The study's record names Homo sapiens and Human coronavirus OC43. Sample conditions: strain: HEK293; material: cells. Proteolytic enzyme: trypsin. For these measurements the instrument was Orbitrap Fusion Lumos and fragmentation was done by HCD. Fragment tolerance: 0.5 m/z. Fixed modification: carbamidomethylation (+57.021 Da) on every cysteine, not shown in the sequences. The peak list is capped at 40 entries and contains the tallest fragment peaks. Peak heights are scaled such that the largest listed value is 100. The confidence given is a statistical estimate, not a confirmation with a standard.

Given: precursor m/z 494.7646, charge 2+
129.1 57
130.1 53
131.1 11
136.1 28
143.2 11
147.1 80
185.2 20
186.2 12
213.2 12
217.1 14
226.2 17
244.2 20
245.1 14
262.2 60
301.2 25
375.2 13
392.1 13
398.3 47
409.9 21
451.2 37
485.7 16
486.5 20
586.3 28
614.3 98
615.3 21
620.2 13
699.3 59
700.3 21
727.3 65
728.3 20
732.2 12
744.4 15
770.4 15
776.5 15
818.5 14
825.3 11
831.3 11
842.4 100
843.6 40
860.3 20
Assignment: RFFYLDK
Probability correct: 0.95
Other contenders: nothing close
Modifications: none
Error: -3.2 ppm
Bonds covered: 4 of 6
Source protein: Oxysterol-binding protein-related protein 3 (OSBPL3, Q9H4L5)
Position in protein: 72-78
Measured neutral mass: 987.515 Da
Stretches of unproven order: R1-F3
Fragment annotation:
  147.1 y1
  262.2 y2
  375.2 y3
  451.2 b3
  614.3 b4
  727.3 b5
  842.4 b6
  244.2 y2-H2O
  825.3 b6-NH3
  129.1 a1
  586.3 a4
  485.7 parent-H2O++
  136.1 imm. Y
  615.3 b4 isotope
  728.3 b5 isotope